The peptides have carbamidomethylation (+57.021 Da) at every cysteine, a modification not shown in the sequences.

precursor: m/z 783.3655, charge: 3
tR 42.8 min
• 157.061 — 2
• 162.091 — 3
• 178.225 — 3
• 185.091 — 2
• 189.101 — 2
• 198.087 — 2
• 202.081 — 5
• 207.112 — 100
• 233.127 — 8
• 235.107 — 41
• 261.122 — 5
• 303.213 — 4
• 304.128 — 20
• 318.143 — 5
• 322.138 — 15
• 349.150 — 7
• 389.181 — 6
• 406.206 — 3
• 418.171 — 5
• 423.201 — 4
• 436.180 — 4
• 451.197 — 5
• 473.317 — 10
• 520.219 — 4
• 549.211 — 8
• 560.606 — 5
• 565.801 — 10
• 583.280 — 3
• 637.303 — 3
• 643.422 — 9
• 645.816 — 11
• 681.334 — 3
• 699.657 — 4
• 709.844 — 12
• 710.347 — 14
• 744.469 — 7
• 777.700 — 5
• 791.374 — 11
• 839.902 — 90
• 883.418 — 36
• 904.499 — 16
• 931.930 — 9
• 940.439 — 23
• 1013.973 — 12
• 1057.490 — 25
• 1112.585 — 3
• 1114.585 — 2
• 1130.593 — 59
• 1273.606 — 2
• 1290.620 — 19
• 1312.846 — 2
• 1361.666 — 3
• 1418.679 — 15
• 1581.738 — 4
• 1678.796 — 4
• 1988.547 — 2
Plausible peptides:
- SFSFNSPYGACPECTGLGIRK, 99%
PTMs: only the fixed ones
Formula: C102H154N28O32S2
Precursor mass error: +0.9 ppm
Order taken from the database: S1-F2, P12-E13, G16-L17, G18-I19, R20-K21
Annotation:
185.09: SP internal
202.08: NS internal
207.11: a2
233.13: PY-CO internal
235.11: b2
261.12: PY internal
303.21: y2
304.13: b3-H2O
318.14: PYG internal
322.14: b3
349.15: SFN internal
389.18: PYGA internal
436.18: SFNS internal
451.20: b4-H2O
473.32: y4
549.21: PYGAC internal
565.80: y10++
637.30: y11-NH3++
643.42: y6
645.82: y11++
681.33: y12++
709.84: y13++
710.35: y13++ 13C
744.47: y7
791.37: y14++
839.90: y15++
883.42: y16++
904.50: y8
931.93: y17-NH3++
940.44: y17++
1013.97: y18++
1057.49: y19++
1112.59: y10-H2O
1130.59: y10
1273.61: y11-NH3
1290.62: y11
1361.67: y12
1418.68: y13
1581.74: y14
1678.80: y15

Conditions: Taxon: Mycolicibacterium smegmatis. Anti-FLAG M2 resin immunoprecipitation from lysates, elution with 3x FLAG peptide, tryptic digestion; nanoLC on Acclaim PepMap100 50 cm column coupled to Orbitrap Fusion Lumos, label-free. Sample conditions: material: cells; genotype: wild type (untagged); time: exponential phase (6 h); medium: Middlebrook 7H9 with 0.2% glycerol and 0.05% Tween 80; extract: anti-FLAG immunoprecipitation eluate. Proteins were subjected to digestion with trypsin. Instrument: Orbitrap Fusion Lumos; fragmentation: HCD.